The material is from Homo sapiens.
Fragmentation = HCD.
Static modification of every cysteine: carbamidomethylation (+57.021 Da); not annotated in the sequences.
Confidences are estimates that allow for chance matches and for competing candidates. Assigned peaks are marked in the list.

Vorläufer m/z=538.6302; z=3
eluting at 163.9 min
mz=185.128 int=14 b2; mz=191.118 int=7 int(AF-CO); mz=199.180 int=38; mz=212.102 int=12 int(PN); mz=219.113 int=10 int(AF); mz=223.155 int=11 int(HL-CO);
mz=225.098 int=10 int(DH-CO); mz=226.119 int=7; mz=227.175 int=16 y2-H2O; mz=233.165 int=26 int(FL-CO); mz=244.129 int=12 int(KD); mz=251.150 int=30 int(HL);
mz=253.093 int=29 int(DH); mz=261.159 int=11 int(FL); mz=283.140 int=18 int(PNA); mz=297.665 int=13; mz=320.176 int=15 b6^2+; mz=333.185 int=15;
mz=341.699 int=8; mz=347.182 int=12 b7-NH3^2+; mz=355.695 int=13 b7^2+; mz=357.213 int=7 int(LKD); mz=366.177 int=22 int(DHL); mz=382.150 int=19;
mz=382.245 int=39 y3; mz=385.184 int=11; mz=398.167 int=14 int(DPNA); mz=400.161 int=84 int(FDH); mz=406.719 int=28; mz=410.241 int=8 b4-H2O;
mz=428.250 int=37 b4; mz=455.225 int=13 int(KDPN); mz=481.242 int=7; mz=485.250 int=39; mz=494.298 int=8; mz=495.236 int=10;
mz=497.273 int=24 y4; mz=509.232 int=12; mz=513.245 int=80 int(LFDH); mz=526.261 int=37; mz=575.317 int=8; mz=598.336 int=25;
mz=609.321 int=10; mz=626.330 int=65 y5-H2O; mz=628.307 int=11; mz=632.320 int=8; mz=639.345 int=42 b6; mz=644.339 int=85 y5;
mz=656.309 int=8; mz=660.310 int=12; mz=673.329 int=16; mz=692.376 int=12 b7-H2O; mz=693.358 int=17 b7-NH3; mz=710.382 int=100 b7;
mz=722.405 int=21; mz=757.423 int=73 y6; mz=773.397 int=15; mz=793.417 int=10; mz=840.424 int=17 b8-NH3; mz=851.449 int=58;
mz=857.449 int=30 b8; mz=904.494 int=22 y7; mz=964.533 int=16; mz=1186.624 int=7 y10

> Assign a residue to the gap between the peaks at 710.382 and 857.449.
The separation is 147.067, consistent with phenylalanine (F) at residue mass 147.068.

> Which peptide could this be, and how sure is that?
{"ALKDPNAFLFDHLL": 0.99}

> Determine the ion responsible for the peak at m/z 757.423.
The peak at m/z 757.423 is assigned to y6, which represents the last 6 residues (LFDHLL), charge 1+.

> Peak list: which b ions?
b2, b4, b6, b7 and b8.

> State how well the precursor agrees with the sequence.
The calculated value is m/z 538.6277, and the resulting error is +4.6 ppm.

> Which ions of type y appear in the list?
y3, y4, y5, y6, y7 and y10.